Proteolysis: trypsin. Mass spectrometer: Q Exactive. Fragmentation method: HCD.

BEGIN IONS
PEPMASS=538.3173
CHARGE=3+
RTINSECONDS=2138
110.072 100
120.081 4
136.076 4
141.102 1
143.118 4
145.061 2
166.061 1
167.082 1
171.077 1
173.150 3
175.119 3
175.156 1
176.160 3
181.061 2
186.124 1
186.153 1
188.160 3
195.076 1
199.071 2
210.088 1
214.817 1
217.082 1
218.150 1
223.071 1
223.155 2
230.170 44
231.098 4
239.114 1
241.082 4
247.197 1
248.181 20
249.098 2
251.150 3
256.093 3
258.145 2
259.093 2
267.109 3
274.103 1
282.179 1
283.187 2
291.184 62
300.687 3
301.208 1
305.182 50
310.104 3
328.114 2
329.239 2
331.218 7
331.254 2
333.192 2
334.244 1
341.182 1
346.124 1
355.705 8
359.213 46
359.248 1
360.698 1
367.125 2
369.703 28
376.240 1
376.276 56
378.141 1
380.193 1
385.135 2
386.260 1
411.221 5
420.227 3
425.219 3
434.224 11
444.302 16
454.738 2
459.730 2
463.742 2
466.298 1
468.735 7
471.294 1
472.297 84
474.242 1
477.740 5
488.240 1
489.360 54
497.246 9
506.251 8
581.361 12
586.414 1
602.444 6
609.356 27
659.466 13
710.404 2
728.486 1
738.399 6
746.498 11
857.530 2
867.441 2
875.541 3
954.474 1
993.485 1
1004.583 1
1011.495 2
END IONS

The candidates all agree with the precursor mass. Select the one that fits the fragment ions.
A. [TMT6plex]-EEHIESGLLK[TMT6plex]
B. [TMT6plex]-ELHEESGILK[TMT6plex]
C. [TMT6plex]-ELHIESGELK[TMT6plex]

Candidate B, [TMT6plex]-ELHEESGILK[TMT6plex].

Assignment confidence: 99%
Peak assignments: 376.276 = y1, 489.360 = y2, 602.444 = y3, 659.466 = y4, 746.498 = y5, 875.541 = y6, 1004.583 = y7, 359.213 = b1, 472.297 = b2, 609.356 = b3, 305.182 = b3 2+, 738.399 = b4, 369.703 = b4 2+, 867.441 = b5, 434.224 = b5 2+, 954.474 = b6, 477.740 = b6 2+, 1011.495 = b7, 506.251 = b7 2+, 359.248 = y1-NH3, 728.486 = y5-H2O, 857.530 = y6-H2O, 360.698 = b4-H2O 2+, 425.219 = b5-H2O 2+, 468.735 = b6-H2O 2+, 993.485 = b7-H2O, 497.246 = b7-H2O 2+, 331.218 = a1, 444.302 = a2, 581.361 = a3, 710.404 = a4, 145.061 = int SG, 199.071 = int ES-H2O, 217.082 = int ES, 223.155 = int LH-CO, 231.098 = int EE-CO, 239.114 = int HE-CO, 241.082 = int EE-H2O, 249.098 = int HE-H2O, 251.150 = int LH, 256.093 = int ESG-H2O, 258.145 = int SGI, 259.093 = int EE, 267.109 = int HE, 274.103 = int ESG, 328.114 = int EES-H2O, 346.124 = int EES, 380.193 = int LHE, 110.072 = Imm-H, 230.170 = tag ion